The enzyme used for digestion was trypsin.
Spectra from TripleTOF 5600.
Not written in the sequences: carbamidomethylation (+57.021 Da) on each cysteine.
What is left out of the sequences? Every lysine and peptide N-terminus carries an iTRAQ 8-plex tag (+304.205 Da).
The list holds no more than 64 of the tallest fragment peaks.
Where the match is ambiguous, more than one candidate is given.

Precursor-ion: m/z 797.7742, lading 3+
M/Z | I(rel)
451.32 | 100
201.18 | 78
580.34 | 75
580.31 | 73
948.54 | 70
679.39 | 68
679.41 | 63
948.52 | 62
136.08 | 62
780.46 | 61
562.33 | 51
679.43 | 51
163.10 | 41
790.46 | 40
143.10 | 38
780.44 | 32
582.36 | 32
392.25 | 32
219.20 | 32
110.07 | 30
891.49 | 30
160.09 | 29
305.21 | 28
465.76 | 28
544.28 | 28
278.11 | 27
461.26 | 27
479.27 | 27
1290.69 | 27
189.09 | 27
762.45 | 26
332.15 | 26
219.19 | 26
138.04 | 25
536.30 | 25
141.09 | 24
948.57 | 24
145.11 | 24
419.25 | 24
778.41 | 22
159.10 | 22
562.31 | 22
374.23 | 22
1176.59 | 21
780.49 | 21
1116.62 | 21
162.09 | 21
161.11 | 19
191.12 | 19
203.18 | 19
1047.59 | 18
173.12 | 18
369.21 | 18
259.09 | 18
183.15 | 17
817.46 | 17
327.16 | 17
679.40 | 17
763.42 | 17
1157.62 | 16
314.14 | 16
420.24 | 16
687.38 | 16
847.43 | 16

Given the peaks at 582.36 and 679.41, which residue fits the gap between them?
Taking the difference yields 97.05, in agreement with proline (P), residue mass 97.05.

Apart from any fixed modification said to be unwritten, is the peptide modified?
No reportable modification.

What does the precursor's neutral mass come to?
Taking the proton mass 1.00728 off the m/z and then multiplying by 3 gives 2390.301 Da.

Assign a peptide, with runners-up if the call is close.
SSTPITGVSTYNVTPMK (0.99)

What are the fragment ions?
136.08 Y immonium | 305.21 intact tag | 369.21 int(PITG) | 392.25 b1 | 451.32 y1 | 461.26 b2-H2O | 479.27 b2 | 562.31 b3-H2O | 580.31 b3 | 582.36 y2 | 679.41 y3 | 762.45 y4-H2O | 780.46 y4 | 790.46 b5 | 891.49 b6 | 948.52 y15-NH3²⁺ | 948.54 b7 | 1047.59 b8 | 1116.62 b9-H2O

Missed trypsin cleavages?
The peptide contains none.